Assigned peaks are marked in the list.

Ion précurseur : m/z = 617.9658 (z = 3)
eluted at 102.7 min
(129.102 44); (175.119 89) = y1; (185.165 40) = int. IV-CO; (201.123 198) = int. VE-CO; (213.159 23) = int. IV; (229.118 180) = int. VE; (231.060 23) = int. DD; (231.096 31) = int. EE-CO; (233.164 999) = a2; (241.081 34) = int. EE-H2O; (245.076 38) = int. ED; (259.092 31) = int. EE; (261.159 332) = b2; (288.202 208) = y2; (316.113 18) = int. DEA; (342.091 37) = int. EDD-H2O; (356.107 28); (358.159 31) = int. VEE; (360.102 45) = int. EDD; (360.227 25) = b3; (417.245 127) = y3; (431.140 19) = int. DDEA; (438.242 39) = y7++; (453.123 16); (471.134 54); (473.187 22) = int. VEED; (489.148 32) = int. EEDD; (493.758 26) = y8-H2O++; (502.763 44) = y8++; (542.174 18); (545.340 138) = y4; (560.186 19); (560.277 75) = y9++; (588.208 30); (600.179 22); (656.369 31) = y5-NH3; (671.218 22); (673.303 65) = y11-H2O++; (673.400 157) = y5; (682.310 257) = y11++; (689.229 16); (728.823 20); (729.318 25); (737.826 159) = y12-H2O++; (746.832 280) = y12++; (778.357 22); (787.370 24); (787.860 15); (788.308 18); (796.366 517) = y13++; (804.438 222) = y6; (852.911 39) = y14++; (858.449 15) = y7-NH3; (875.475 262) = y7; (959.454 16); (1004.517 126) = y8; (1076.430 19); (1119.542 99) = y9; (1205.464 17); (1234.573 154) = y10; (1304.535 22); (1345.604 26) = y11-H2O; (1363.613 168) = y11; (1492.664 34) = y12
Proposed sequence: FIVEEDDEAMQKELR
Confidence: 99%
Modified residues: none
Mass error: +1.9 ppm
Matched intensity: 92%
Backbone bonds with an ion: 14 of 14
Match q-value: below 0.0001
Residues the ladder does not order: none

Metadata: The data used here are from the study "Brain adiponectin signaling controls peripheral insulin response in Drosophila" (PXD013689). Source species: Drosophila melanogaster. Sample conditions: material: whole larvae lysate; extract: anti-Myc immunoprecipitation. Digestion: trypsin. Note that the instrument was Q Exactive.